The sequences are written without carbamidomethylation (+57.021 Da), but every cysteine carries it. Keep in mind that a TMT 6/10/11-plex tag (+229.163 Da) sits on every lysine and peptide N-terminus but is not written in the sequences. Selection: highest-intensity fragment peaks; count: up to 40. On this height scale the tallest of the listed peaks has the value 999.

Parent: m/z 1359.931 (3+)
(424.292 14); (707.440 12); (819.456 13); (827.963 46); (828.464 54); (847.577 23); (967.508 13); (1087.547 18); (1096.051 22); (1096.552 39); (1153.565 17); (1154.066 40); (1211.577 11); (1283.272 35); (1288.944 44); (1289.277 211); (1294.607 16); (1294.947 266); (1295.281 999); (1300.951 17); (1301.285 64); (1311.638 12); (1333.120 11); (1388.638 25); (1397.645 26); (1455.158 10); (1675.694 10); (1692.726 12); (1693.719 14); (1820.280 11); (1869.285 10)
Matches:
1) IHVQS(+79.97)S(+79.97)EDENEDDEEYDSYINTNDNKK	0.60
Labelled peaks: 828.464 is y10++ isotope; 827.963 is y10++; 1154.066 is y15++ isotope; 1096.552 is y14++ isotope; 1388.638 is y19-NH3++; 847.577 is y3; 1096.051 is y14++; 1087.547 is y14-NH3++; 1153.565 is y15++; 424.292 is y3++; 819.456 is y10-NH3++; 707.440 is b4

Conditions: The sample derives from Plasmodium falciparum 3D7. Recorded for this sample: strain: 3D7 DiCre PP7-HA:loxP; material: schizonts (saponin-lysed parasite pellet); medium: RPMI 1640 with Albumax II in human erythrocytes; extract: SMOAC phosphopeptide enrichment, basic reversed-phase fractionation; tmt channels: vehicle (DMSO) vs rapamycin-induced PP7 disruption, 5 each; fraction: fraction 4. Enzyme used for proteolysis: trypsin. Run on Orbitrap Eclipse, fragmented with CID.